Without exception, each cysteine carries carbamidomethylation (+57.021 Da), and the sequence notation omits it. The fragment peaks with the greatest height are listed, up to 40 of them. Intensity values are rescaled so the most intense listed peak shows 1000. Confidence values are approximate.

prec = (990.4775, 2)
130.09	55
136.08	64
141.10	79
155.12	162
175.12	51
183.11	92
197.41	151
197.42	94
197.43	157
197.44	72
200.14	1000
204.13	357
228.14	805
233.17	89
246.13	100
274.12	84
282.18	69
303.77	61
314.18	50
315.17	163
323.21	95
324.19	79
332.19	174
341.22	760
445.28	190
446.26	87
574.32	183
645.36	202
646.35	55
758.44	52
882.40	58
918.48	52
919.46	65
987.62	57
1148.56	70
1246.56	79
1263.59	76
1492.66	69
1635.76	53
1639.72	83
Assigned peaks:
204.13 → y2 +GK
332.19 → y3 +Q
445.28 → y4 +L
574.32 → y5 +E
645.36 → y6 +A
758.44 → y7 +L
918.48 → y8 +C
1148.56 → y10 +TE
1263.59 → y11 +N[Deamidated]
1492.66 → y13 +ND
1639.72 → y14 +F
228.14 → b2 +NL
341.22 → b3 +L
130.09 → y1-NH3
314.18 → y3-H2O
315.17 → y3-NH3
1246.56 → y11-NH3
323.21 → b3-H2O
324.19 → b3-NH3
200.14 → a2
246.13 → CL-CO internal
274.12 → CL internal
Candidate: NLLFNDN[Deamidated]TECLAELQGK [very likely, 95%]
Modified residues: deamidation on N7 | Chemical formula: C84H134N22O31S | Precursor error: +5.0 ppm | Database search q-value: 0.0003 | Protein: Lactotransferrin (LTF, O77811) | Location: 644-660 | Species: Equus caballus | Observed mass: 1978.940 Da | Order not fixed by the main ion series: N1-L2, N5-D6, T8-E9, G16-K17

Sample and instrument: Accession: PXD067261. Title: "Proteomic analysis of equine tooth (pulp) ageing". The sample derives from Equus caballus. Sample conditions: material: dental pulp of cheek tooth; extract: guanidine hydrochloride extract. Digested with trypsin. Data were collected on Q Exactive HF.